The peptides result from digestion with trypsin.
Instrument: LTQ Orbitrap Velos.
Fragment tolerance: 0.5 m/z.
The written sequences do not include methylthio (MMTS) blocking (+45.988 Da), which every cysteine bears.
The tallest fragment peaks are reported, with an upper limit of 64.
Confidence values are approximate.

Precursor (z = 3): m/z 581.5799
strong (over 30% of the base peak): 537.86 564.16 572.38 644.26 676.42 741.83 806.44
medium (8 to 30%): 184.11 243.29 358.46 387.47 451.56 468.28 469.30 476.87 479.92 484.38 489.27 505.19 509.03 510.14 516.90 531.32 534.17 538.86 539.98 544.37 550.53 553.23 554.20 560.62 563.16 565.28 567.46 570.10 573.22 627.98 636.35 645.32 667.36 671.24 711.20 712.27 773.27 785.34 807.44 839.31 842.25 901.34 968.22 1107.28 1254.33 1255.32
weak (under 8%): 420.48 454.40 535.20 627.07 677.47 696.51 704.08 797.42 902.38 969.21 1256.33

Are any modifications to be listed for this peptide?
The answer is no.

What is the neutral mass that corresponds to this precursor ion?
1741.718 Da = 3 × (m/z − 1.00728).

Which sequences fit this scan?
1) WESQIEQGCFPMEL, 0.99

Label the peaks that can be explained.
489.27	y(4)
636.35	y(5)
785.34	y(6)
842.25	y(7)
644.26	b(5)
773.27	b(6)
901.34	b(7)
479.92	b(8)++
1107.28	b(9)
554.20	b(9)++
1254.33	b(10)
627.98	b(10)++
676.42	b(11)++
741.83	b(12)++
806.44	b(13)++
667.36	b(11)-H2O++
797.42	b(13)-H2O++
645.32	b(5) 13C
902.38	b(7) 13C
1255.32	b(10) 13C